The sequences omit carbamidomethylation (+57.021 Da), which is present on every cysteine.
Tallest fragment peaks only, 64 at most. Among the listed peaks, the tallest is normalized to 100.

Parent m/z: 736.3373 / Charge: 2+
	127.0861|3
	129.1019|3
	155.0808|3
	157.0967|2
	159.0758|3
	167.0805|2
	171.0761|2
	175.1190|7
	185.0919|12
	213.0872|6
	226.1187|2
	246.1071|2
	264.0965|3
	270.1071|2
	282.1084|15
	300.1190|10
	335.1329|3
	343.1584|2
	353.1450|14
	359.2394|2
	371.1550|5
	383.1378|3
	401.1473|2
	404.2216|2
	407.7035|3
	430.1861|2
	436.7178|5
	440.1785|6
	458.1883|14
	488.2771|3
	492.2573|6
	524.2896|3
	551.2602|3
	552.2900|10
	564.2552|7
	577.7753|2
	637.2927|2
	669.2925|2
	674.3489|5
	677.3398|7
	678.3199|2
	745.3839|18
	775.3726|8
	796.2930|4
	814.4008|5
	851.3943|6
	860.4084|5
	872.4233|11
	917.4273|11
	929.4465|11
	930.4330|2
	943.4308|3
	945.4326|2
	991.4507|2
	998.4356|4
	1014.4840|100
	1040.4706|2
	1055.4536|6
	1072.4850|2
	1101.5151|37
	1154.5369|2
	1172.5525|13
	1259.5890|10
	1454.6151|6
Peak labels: [(175.1190, "y1"), (359.2394, "y3"), (488.2771, "y4"), (674.3489, "y6"), (745.3839, "y7"), (860.4084, "y8"), (917.4273, "y9"), (1014.4840, "y10"), (1101.5151, "y11"), (551.2602, "y11^2"), (1172.5525, "y12"), (1259.5890, "y13"), (213.0872, "b2"), (300.1190, "b3"), (371.1550, "b4"), (458.1883, "b5"), (1154.5369, "y12-H2O"), (577.7753, "y12-H2O^2"), (282.1084, "b3-H2O"), (353.1450, "b4-H2O"), (440.1785, "b5-H2O"), (185.0919, "a2"), (343.1584, "a4"), (127.0861, "internal PG-CO"), (155.0808, "internal PG"), (159.0758, "internal SA"), (246.1071, "internal SAS"), (270.1071, "internal PGD")]
Match: DPSASPGDAGEQ(deam)AIR (0.98)
Modified residues: deamidation on Q12
Elemental formula: C59H94N18O26
Calculated monoisotopic mass: 1470.6587 Da
Precursor error: +0.9 ppm
Matched intensity: 68%
Cleavages seen: 11 of 14
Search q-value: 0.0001
Precursor neutral mass: 1470.660 Da

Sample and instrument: Derived from Homo sapiens. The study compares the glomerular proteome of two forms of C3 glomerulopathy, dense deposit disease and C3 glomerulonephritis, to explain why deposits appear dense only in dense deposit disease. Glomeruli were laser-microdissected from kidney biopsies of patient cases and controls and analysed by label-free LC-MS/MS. Recorded for this sample: material: laser-microdissected glomeruli (FFPE kidney biopsy). Digestion of the proteins employed trypsin.